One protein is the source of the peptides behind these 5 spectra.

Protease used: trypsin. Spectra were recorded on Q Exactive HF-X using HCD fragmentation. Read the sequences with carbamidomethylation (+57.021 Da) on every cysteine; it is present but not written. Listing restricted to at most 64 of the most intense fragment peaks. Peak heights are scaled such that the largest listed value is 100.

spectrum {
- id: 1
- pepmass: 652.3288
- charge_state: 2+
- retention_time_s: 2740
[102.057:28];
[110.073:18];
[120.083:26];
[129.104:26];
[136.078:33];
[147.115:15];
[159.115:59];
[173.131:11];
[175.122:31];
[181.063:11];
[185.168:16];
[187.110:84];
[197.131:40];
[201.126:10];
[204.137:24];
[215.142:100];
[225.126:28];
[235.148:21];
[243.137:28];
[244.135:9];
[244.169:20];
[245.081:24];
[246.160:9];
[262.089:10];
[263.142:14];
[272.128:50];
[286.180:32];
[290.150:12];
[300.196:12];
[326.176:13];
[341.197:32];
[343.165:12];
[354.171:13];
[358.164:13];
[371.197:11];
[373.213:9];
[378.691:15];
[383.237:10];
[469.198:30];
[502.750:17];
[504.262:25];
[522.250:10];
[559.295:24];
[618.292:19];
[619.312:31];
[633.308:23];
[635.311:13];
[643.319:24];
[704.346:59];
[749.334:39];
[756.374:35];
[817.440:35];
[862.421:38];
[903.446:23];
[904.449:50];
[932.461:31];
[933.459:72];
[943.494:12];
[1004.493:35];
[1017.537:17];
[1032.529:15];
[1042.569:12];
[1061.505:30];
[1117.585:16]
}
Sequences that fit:
1. GDVVALMNEEAR - 0.99
Annotated peaks: 102.057 = immonium E | 175.122 = y1 | 244.135 = a3 | 246.160 = y2 | 272.128 = b3 | 371.197 = b4 | 618.292 = y5 | 643.319 = parent-H2O^2+ | 749.334 = y6 | 862.421 = y7 | 933.459 = y8 | 1032.529 = y9

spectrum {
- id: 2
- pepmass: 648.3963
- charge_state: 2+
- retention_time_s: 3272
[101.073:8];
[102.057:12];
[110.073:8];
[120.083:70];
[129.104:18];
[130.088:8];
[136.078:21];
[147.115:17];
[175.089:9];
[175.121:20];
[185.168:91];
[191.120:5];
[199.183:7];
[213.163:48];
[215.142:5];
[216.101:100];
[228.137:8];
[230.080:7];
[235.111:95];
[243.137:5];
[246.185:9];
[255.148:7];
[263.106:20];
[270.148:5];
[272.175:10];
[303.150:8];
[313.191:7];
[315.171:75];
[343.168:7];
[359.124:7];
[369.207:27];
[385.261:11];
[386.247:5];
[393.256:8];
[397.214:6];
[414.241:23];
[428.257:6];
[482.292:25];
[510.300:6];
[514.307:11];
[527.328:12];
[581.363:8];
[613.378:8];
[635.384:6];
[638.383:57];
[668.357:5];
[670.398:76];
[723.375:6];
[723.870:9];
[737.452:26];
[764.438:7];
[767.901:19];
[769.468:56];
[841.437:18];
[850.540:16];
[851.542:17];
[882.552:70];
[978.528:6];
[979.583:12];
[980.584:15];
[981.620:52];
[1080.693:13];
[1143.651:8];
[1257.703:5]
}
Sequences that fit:
1. TNVVLVGVELPR - 0.99
Annotated peaks: 102.057 = immonium E | 175.121 = y1 | 185.168 = internal VL-CO | 213.163 = internal VL | 215.142 = internal EL-CO | 216.101 = b2 | 243.137 = internal EL | 255.148 = y2-NH3 | 272.175 = y2 | 313.191 = internal NVV | 315.171 = b3 | 385.261 = y3 | 386.247 = a4 | 397.214 = b4-NH3 | 414.241 = b4 | 510.300 = b5-NH3 | 514.307 = y4 | 527.328 = b5 | 613.378 = y5 | 670.398 = y6 | 769.468 = y7 | 882.552 = y8 | 981.620 = y9 | 1080.693 = y10

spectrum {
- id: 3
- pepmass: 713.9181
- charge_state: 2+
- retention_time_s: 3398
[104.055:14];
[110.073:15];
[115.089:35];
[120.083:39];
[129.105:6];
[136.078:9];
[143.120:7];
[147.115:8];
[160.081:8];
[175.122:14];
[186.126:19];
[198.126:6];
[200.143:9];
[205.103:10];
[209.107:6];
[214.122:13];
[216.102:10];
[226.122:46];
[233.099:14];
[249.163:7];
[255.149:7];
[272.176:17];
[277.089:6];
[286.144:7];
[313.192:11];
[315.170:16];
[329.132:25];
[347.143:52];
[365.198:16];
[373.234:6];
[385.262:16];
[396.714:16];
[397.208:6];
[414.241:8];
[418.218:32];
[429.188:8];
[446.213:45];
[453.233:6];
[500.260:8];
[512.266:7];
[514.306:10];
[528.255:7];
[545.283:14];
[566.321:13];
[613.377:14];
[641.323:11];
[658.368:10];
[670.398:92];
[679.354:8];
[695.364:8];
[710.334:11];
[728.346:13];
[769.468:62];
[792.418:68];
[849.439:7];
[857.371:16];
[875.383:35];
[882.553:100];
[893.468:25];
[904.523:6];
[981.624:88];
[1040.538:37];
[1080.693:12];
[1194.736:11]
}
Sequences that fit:
1. MTNVVLVGVELPR - 0.99
Annotated peaks: 104.055 = immonium M | 175.122 = y1 | 186.126 = internal NV-CO | 205.103 = a2 | 214.122 = internal NV | 216.102 = internal TN | 233.099 = b2 | 255.149 = y2-NH3 | 272.176 = y2 | 286.144 = internal GVE | 313.192 = internal NVV | 315.170 = internal TNV | 329.132 = b3-H2O | 347.143 = b3 | 385.262 = y3 | 414.241 = internal TNVV | 418.218 = a4 | 429.188 = b4-NH3 | 446.213 = b4 | 514.306 = y4 | 528.255 = b5-NH3 | 545.283 = b5 | 613.377 = y5 | 658.368 = b6 | 670.398 = y6 | 769.468 = y7 | 882.553 = y8 | 981.624 = y9 | 1080.693 = y10 | 1194.736 = y11
Further peaks fit a co-eluting peptide: NLHFESM[Oxidation]PQFTPELFMR (3+, m/z 714.01): 365.198 = b3 | 453.233 = y3 | 512.266 = b4 | 566.321 = y4 | 695.364 = y5 | 728.346 = b6 | 792.418 = y6 | 875.383 = b7 | 893.468 = y7 | 1040.538 = y8

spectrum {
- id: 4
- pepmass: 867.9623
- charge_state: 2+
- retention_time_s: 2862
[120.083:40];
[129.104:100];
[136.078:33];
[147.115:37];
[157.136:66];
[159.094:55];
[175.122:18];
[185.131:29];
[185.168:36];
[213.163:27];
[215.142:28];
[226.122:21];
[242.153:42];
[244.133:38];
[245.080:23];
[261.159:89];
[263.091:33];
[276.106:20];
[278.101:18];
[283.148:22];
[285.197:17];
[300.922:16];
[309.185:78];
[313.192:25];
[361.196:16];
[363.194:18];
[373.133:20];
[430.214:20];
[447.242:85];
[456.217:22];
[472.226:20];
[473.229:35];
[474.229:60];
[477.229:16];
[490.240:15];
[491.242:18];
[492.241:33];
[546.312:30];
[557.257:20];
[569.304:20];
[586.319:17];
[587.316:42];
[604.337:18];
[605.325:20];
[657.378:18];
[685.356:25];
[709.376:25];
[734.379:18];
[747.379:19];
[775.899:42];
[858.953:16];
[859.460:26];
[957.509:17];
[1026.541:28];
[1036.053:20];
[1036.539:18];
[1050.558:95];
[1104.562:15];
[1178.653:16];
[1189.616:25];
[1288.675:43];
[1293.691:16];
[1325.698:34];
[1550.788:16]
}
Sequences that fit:
1. AIGAEDKPMIYVWNK - 0.99
Annotated peaks: 129.104 = y1-H2O | 136.078 = immonium Y | 147.115 = y1 | 157.136 = a2 | 159.094 = immonium W | 185.131 = b2 | 242.153 = b3 | 244.133 = y2-NH3 | 245.080 = internal ED | 261.159 = y2 | 285.197 = a4 | 313.192 = b4 | 430.214 = y3-NH3 | 447.242 = y3 | 472.226 = internal DKPM | 546.312 = y4 | 685.356 = b7 | 709.376 = y5 | 747.379 = y12^2+ | 775.899 = y13^2+ | 858.953 = parent-H2O^2+ | 859.460 = parent-H2O^2+ M+1 | 1026.541 = b10 | 1050.558 = y8 | 1178.653 = y9 | 1189.616 = b11 | 1288.675 = b12 | 1293.691 = y10 | 1550.788 = y13

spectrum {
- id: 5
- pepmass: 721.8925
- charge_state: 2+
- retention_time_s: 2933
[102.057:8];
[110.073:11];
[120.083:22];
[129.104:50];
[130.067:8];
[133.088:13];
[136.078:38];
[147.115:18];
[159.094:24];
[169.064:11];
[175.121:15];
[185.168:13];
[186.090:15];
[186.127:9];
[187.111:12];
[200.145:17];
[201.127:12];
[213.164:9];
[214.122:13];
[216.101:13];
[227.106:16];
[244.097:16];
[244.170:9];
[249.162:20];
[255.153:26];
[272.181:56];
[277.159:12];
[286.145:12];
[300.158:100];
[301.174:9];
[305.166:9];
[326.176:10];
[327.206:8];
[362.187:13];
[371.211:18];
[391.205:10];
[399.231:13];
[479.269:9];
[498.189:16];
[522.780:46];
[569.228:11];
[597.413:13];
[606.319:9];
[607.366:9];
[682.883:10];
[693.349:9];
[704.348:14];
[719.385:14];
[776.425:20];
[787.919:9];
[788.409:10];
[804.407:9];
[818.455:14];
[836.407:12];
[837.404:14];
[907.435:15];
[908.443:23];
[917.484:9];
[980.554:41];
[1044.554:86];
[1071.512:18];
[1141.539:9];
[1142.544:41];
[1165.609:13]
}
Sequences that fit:
1. ADLVPEVSQIM[Oxidation]PK - 0.99
Annotated peaks: 102.057 = immonium E | 129.104 = y1-H2O | 147.115 = y1 | 169.064 = b2-H2O | 244.170 = y2 | 300.158 = b3 | 326.176 = internal VPE | 327.206 = y3-CH4SO | 391.205 = y3 | 399.231 = b4 | 522.780 = y9^2+ | 719.385 = y6 | 818.455 = y7 | 980.554 = y9-CH4SO | 1044.554 = y9

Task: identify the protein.
GTPase HflX (hflX, A0A2X0R3B1, Brochothrix thermosphacta).

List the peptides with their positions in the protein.
MTNVVLVGVELPR (1-13), TNVVLVGVELPR (2-13), AIGAEDKPMIYVWNK (309-323), ADLVPEVSQIMPK (324-336), GDVVALMNEEAR (376-387).

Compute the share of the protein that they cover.
53/418 residues (13%).